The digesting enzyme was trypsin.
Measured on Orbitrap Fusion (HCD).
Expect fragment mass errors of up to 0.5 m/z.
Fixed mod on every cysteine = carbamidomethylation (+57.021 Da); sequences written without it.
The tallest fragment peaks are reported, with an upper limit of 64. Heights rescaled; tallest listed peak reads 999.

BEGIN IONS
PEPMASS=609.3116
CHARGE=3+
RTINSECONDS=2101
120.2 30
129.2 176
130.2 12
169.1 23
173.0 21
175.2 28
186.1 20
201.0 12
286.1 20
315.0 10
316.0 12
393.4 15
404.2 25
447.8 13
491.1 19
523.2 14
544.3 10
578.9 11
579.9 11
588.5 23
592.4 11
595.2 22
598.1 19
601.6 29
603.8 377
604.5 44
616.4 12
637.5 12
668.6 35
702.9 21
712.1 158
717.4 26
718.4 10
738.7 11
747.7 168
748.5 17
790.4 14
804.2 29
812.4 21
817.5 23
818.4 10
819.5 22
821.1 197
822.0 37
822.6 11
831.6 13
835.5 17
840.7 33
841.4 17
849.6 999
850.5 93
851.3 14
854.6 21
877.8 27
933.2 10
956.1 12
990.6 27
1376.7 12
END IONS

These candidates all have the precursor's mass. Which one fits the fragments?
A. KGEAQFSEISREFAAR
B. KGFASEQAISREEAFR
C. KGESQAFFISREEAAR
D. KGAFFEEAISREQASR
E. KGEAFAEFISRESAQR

B

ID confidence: 0.99
What each peak is: 175.2 [y1+] | 668.6 [y11++] | 712.1 [y12++] | 747.7 [y13++] | 821.1 [y14++] | 849.6 [y15++] | 819.5 [b8+] | 588.5 [b11++] | 717.4 [b13++] | 990.6 [y8-NH3+] | 702.9 [y12-H2O++] | 840.7 [y15-H2O++] | 169.1 [b2-NH3+] | 817.5 [b15-H2O++] | 120.2 [imm(F)]